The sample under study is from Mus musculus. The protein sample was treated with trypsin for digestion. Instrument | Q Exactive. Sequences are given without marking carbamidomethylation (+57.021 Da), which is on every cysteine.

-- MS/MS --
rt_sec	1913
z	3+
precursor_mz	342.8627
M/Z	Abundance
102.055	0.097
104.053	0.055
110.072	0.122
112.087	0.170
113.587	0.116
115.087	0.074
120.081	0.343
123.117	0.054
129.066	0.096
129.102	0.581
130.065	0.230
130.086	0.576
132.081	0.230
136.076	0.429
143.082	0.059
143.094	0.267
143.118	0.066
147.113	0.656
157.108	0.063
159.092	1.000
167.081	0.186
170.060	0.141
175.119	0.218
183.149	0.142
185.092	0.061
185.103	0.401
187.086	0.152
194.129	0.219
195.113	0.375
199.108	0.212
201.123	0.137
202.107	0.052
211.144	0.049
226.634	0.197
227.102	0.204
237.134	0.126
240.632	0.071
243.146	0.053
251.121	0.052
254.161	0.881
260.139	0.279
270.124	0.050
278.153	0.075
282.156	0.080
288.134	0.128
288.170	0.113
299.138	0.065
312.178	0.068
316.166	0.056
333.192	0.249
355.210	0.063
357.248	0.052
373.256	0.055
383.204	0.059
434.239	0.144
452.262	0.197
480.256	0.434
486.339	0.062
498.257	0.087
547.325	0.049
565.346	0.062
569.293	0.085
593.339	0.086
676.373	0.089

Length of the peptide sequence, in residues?
Residues: 8.

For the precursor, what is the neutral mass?
Using (m/z − 1.00728) × 3, the mass is 1025.566 Da.

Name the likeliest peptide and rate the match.
PRPELTWK [99%]

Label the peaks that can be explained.
Imm-E (102.06); Imm-R-NH3 (112.09); y1-H2O (129.10); y1-NH3 (130.09); y1 (147.11); Imm-W (159.09); b2-NH3 (237.13); b4++ (240.63); b2 (254.16); b5-H2O++ (288.17); y2-NH3 (316.17); y2 (333.19); int RPE (383.20); y3 (434.24); a4 (452.26); b4 (480.26); y4 (547.33); a5 (565.35); b5 (593.34)

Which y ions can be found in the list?
y1, y2, y3 and y4.

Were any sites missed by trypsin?
The peptide contains none.

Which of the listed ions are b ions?
b2, b4 and b5.

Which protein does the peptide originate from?
Myosin-binding protein C, slow-type (Mybpc1, A0A571BEN1), residues 836 to 843.